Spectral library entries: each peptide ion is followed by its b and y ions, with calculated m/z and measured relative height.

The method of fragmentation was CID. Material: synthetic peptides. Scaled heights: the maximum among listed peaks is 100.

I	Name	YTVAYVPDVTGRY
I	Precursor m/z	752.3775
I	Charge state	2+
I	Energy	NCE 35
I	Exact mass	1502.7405
# mass I label
265.118 5 b2
364.187 6 b3
395.204 2 y3
435.224 5 b4
496.251 5 y4
535.269 1 y9++
595.320 2 y5
598.287 12 b5
620.322 6 y11++
661.841 8 b12++
670.846 1 y12++
697.356 44 b6
710.347 1 y6
807.400 100 y7
906.468 30 y8
1008.504 4 b9
1069.531 20 y9
1109.551 2 b10
1140.568 15 y10
1239.637 6 y11

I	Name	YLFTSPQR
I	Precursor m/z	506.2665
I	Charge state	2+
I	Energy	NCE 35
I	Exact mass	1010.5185
# mass I label
175.119 2 y1
277.155 39 b2
368.193 8 y6++
400.230 17 y3
424.223 14 b3
424.735 3 y7++
487.262 20 y4
525.271 6 b4
588.310 33 y5
612.303 5 b5
735.378 100 y6
848.462 2 y7

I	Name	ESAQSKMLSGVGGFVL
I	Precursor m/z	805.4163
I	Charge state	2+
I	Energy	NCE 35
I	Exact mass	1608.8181
# mass I label
288.119 2 b3
378.239 1 y3
435.260 2 y4
492.282 17 y5
510.245 2 b10++
554.315 4 y11++
559.779 4 b11++
588.290 4 b12++
591.350 7 y6
597.831 4 y12++
616.801 13 b13++
631.305 5 b6
648.372 18 y7
661.860 9 y13++
690.335 50 b14++
697.379 3 y14++
735.404 24 y8
739.869 93 b15++
740.895 62 y15++
762.345 14 b7
848.488 6 y9
875.429 26 b8
962.461 28 b9
979.528 2 y10
1019.483 9 b10
1107.623 2 y11
1118.551 100 b11
1175.573 11 b12
1232.594 9 b13
1322.714 1 y13
1379.662 7 b14

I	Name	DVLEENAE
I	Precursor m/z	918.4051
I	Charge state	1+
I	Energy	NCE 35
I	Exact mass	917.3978
# mass I label
457.229 5 b4
462.183 3 y4
586.272 13 b5
591.226 6 y5
700.315 16 b6
704.310 12 y6
771.352 100 b7
803.378 1 y7

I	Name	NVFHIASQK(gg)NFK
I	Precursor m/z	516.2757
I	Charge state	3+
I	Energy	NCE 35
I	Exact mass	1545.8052
# mass I label
214.119 8 b2
294.181 1 y2
325.685 1 y4++
341.687 1 b6++
361.187 2 b3
385.203 1 b7++
389.714 2 y5++
408.224 4 y3
433.230 6 y6++
449.233 1 b8++
468.749 3 y7++
498.246 5 b4
570.301 2 b9++
593.820 5 y9++
611.330 2 b5
627.323 1 b10++
650.362 7 y4
667.354 100 y10++
682.367 5 b6
700.857 4 b11++
716.888 15 y11++
778.421 1 y5
865.453 3 y6
897.458 1 b8
936.490 2 y7
1049.574 1 y8

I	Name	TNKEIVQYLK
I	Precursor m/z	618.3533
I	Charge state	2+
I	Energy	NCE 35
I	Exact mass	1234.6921
# mass I label
216.098 8 b2
260.197 6 y2
344.193 8 b3
423.260 18 y3
473.235 25 b4
488.759 2 b8++
510.808 78 y8++
545.301 2 b9++
551.319 30 y4
567.830 23 y9++
586.320 19 b5
650.387 52 y5
685.388 13 b6
763.471 67 y6
813.446 8 b7
892.514 100 y7
976.510 9 b8
1020.609 30 y8
1089.594 20 b9

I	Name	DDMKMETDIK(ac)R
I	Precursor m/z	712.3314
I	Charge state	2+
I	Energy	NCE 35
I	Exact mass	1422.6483
# mass I label
345.224 5 y2
362.102 3 b3
458.309 25 y3
490.197 5 b4
531.784 19 y8++
573.336 9 y4
597.305 100 y9++
621.237 14 b5
654.818 24 y10++
674.383 25 y5
750.280 9 b6
803.426 43 y6
851.327 3 b7
934.466 88 y7
966.354 13 b8
1062.561 8 y8
1079.438 2 b9
1249.544 4 b10

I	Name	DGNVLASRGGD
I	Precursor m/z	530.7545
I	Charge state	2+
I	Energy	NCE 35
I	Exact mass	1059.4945
# mass I label
248.088 7 y3
287.099 20 b3
386.167 34 b4
387.709 7 y8++
404.189 11 y4
444.730 3 y9++
464.236 11 b10++
473.241 4 y10++
491.221 37 y5
499.251 26 b5
562.258 66 y6
570.288 15 b6
657.320 6 b7
675.342 100 y7
774.410 10 y8
813.421 18 b8
870.443 3 b9
927.464 2 b10

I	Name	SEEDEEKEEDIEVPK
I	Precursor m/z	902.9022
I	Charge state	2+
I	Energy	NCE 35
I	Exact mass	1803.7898
# mass I label
343.234 11 y3
346.124 3 b3
461.151 4 b4
472.277 9 y4
543.787 5 y9++
585.361 44 y5
590.194 7 b5
608.309 2 y10++
610.726 5 b10++
667.268 4 b11++
672.830 9 y11++
700.388 13 y6
719.237 11 b6
730.344 22 y12++
731.789 9 b12++
781.323 3 b13++
794.865 37 y13++
829.430 17 y7
847.332 8 b7
859.386 8 y14++
958.473 32 y8
976.374 15 b8
1086.568 25 y9
1105.417 11 b9
1215.610 19 y10
1220.444 54 b10
1333.528 13 b11
1344.653 6 y11
1459.680 3 y12
1462.570 23 b12
1561.639 100 b13
1588.722 1 y13

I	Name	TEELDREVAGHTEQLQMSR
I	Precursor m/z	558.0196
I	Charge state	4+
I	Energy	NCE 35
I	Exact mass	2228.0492
# mass I label
231.098 6 b2
262.151 1 y2
360.140 1 b3
372.680 1 b6++
393.191 6 y3
437.201 2 b7++
473.224 2 b4
486.735 3 b8++
489.895 1 b13+++
521.250 6 y4
522.254 3 b9++
532.581 4 b14+++
547.942 2 y14+++
570.276 1 b15+++
586.285 4 y15+++
593.785 1 y10++
612.962 2 b16+++
619.294 2 b11++
623.979 12 y16+++
629.304 6 y11++
634.334 2 y5
666.994 100 y17+++
678.838 2 y12++
710.008 6 y18+++
734.339 1 b13++
743.359 1 y13++
744.352 1 b6
762.393 2 y6
798.368 13 b14++
854.910 4 b15++

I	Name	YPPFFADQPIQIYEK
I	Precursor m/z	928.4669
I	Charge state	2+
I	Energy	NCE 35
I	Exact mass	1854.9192
# mass I label
358.176 1 b3
439.219 9 y3
505.245 9 b4
552.303 8 y4
602.814 1 y10++
652.313 12 b5
676.348 3 y11++
680.361 7 y5
723.350 14 b6
749.882 2 y12++
793.445 22 y6
798.409 34 y13++
838.377 21 b7
846.935 100 y14++
890.498 43 y7
966.436 15 b8
1018.557 18 y8
1063.488 2 b9
1133.584 18 y9
1176.572 9 b10
1204.621 29 y10
1304.631 8 b11
1351.689 20 y11
1417.715 11 b12
1498.758 4 y12
1580.778 2 b13
1595.810 42 y13
1709.821 6 b14

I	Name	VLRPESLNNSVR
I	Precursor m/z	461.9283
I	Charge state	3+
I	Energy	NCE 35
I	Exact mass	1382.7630
# mass I label
175.119 6 y1
185.134 16 b3++
213.160 16 b2
238.135 5 y4++
274.187 12 y2
295.156 32 y5++
298.182 4 b5++
341.698 10 b6++
351.698 13 y6++
361.219 34 y3
369.261 13 b3
395.214 4 y7++
398.240 75 b7++
455.261 26 b8++
475.262 60 y4
508.262 8 y9++
512.283 40 b9++
555.799 12 b10++
586.313 52 y10++
589.305 100 y5
595.356 8 b5
605.333 5 b11++
642.855 25 y11++
682.388 36 b6
702.389 3 y6
795.472 30 b7
909.515 4 b8

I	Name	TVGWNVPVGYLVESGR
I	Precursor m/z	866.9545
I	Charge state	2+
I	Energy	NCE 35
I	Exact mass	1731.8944
# mass I label
319.172 1 y3
444.224 1 b4
448.215 3 y4
547.283 3 y5
558.267 2 b5
657.336 13 b6
660.367 5 y6
738.386 2 y13++
766.896 9 y14++
823.431 2 y7
853.457 2 b8
880.452 7 y8
979.521 2 y9
1073.542 2 b10
1076.573 100 y10
1175.642 8 y11
1186.625 2 b11
1285.694 2 b12
1289.685 10 y12
1414.737 1 b13
1532.786 1 y14

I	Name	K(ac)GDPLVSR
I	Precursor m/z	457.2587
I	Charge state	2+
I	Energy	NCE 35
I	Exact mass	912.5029
# mass I label
175.119 3 y1
220.611 1 b4++
228.134 20 b2
262.151 45 y2
286.182 1 y5++
343.161 76 b3
343.695 7 y6++
361.219 16 y3
372.206 12 y7++
440.214 4 b4
474.303 4 y4
553.298 10 b5
571.356 100 y5
652.366 35 b6
686.383 28 y6
739.398 2 b7
743.405 15 y7